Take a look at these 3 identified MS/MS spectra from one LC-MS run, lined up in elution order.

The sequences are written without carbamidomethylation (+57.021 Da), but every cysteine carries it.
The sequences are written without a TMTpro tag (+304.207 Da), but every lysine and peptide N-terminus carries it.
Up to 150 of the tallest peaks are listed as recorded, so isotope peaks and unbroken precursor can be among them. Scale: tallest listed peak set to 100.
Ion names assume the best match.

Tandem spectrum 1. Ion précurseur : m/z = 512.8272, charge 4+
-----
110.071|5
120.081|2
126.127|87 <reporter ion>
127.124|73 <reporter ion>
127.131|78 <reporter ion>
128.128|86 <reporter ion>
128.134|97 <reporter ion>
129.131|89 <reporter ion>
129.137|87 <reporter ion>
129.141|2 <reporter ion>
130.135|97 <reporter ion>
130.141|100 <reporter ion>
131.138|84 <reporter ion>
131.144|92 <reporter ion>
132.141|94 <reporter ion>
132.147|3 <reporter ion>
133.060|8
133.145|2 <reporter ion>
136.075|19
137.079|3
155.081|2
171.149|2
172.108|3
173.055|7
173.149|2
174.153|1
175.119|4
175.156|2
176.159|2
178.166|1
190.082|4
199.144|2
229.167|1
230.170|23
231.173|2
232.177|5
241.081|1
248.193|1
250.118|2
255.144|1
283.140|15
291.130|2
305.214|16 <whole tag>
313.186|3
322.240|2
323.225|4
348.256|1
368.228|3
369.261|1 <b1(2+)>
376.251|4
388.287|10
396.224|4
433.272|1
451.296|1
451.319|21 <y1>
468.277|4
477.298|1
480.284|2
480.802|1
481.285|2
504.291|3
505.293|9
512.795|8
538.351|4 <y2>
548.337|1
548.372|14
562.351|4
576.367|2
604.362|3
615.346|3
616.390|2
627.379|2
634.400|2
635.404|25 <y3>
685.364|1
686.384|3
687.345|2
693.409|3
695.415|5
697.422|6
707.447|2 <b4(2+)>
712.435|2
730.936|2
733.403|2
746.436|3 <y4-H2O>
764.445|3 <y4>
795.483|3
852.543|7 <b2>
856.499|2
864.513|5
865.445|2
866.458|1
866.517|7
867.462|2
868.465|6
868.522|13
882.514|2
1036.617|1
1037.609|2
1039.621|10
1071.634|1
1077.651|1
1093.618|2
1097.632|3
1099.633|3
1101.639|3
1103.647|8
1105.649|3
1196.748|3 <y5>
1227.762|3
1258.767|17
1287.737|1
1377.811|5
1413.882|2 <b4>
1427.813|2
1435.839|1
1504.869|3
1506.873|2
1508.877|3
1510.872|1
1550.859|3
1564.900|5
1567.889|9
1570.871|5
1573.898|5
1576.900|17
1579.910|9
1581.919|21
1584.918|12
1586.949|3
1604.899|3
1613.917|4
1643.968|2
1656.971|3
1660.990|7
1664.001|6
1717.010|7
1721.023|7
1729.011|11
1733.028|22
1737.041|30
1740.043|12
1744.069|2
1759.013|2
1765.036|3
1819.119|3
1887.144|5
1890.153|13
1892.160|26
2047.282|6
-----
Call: KDKEPSK
Conf.: 90%

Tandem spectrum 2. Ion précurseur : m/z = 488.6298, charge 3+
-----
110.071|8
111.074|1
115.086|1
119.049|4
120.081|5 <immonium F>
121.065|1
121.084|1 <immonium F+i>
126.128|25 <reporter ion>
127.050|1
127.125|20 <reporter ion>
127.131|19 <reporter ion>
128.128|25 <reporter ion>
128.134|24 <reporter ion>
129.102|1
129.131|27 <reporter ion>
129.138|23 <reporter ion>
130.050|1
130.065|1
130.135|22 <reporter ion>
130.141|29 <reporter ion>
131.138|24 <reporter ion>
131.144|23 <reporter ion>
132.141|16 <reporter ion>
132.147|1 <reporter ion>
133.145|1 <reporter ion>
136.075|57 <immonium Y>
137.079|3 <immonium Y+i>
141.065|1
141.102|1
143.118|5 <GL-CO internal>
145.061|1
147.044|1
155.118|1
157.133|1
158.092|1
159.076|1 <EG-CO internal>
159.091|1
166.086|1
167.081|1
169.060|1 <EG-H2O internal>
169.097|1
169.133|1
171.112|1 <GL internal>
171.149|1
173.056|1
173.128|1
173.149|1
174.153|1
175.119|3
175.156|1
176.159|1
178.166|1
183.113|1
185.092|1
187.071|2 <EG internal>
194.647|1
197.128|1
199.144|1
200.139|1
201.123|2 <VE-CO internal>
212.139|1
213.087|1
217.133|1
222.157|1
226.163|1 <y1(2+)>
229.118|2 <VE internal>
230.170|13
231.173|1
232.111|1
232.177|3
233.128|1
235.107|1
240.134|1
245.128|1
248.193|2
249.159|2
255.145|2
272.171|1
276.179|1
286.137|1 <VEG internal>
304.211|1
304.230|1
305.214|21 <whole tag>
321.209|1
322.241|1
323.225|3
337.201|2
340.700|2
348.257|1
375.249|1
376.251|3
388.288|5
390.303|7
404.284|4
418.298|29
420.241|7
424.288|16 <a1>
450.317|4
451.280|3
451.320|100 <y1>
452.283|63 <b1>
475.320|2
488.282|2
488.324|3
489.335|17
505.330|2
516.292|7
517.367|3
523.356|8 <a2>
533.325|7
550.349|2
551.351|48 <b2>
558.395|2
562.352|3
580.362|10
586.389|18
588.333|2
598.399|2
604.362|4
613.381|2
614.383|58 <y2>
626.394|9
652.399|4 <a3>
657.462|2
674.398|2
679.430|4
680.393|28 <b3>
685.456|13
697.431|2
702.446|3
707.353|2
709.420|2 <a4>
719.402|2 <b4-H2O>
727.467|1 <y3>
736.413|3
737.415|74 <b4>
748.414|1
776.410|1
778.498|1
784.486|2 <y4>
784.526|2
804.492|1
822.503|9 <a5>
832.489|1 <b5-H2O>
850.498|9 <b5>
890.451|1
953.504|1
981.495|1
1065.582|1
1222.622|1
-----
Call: FVEGLYK
Conf.: 99%

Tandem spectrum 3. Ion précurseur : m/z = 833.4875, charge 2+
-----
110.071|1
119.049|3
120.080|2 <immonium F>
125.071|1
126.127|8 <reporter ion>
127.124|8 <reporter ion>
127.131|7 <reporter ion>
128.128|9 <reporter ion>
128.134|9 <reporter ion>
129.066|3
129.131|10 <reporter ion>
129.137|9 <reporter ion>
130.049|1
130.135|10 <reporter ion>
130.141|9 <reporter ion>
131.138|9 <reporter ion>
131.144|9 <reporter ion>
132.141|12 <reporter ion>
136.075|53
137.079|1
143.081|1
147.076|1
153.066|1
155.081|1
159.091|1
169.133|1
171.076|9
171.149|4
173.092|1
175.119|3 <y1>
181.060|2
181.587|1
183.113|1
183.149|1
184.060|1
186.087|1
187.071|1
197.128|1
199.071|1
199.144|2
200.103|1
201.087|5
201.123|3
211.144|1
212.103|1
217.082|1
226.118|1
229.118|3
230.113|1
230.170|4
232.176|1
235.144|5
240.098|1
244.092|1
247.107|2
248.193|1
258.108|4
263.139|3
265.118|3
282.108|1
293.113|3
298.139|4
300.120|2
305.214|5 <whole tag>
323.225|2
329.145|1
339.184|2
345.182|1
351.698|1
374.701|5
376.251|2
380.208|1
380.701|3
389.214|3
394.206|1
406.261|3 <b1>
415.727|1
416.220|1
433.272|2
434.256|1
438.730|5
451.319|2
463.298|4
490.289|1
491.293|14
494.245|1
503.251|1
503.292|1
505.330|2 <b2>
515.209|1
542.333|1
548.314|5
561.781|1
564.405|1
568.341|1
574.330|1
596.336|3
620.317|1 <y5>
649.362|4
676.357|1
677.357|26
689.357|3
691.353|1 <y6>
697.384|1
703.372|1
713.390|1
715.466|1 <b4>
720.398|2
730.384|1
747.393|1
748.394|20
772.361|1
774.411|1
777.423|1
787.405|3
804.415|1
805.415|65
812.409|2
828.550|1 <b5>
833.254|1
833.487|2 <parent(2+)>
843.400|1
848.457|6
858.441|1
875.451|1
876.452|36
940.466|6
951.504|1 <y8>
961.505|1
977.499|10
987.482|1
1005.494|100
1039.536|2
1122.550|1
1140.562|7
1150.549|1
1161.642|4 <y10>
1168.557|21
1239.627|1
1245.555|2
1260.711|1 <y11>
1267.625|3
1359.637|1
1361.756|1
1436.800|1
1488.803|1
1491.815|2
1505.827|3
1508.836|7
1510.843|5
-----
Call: TVPLLFASMVQR
Conf.: 90%
Likely also present: AGYTDQVVIGMDVAASEFYR (3+, m/z 832.75): b2 433.272, b3 596.336, b4 697.384, y6 772.361, b5 812.409, y7 843.400, b6 940.466, b7 1039.536, y11 1245.555

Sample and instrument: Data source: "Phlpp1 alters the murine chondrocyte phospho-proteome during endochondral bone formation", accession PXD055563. Taxonomy: Mus musculus. Recorded for this sample: material: chondrocytes; extract: total protein (unenriched); fraction: 03. Proteins were subjected to digestion with trypsin. Tandem mass spectra were obtained on Orbitrap Fusion Lumos.